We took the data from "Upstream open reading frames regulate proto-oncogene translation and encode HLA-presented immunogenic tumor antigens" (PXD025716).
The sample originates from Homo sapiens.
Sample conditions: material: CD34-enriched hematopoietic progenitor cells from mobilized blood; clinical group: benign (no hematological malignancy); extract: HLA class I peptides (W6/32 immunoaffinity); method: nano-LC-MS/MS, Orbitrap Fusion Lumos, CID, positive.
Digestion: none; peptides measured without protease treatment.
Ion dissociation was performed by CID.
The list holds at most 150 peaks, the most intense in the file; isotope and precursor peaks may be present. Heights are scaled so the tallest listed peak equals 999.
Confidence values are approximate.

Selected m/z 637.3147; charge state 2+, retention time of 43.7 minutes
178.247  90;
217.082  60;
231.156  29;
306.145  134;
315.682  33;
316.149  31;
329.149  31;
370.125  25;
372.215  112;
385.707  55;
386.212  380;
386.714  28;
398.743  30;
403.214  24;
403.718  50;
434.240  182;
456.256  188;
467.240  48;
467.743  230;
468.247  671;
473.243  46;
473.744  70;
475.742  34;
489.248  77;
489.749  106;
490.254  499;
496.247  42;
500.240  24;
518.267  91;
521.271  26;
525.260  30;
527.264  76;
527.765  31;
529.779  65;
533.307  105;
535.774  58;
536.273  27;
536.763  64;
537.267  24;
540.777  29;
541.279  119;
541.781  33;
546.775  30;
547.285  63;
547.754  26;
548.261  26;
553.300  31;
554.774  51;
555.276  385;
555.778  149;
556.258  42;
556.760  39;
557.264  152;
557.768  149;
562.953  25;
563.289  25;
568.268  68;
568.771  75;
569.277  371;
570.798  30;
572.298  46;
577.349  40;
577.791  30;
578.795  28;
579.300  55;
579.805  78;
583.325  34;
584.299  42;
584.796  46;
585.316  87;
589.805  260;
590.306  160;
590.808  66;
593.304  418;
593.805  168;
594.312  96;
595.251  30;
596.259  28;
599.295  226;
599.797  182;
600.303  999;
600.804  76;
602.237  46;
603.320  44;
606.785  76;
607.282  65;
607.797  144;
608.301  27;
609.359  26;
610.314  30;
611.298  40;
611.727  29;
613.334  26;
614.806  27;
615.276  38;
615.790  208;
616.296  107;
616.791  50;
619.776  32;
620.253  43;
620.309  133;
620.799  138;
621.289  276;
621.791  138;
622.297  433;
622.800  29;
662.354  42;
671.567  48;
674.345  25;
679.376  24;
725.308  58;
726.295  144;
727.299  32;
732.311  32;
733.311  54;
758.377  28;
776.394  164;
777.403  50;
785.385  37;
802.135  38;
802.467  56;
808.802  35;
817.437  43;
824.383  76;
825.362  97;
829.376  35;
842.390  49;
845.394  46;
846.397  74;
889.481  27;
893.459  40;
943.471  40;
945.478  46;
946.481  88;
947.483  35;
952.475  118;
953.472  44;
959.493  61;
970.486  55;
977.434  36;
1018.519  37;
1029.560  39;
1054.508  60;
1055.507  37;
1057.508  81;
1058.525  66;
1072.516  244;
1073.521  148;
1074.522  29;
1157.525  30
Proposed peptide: SEVILHHEYF (90%)
Monoisotopic mass: 1272.6139 Da | Precursor mass error: +0.8 ppm | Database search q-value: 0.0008 | Protein match: U5 small nuclear ribonucleoprotein 200 kDa helicase (SNRNP200, O75643) | Protein positions: 1230-1239 | Observed mass: 1272.615 Da
Fragment assignments: 329.149: y2, 595.251: y4, 732.311: y5, 845.394: y6, 217.082: b2, 316.149: b3, 679.376: b6, 945.478: b8, 473.243: b8^2, 554.774: b9^2, 584.796: y9-18^2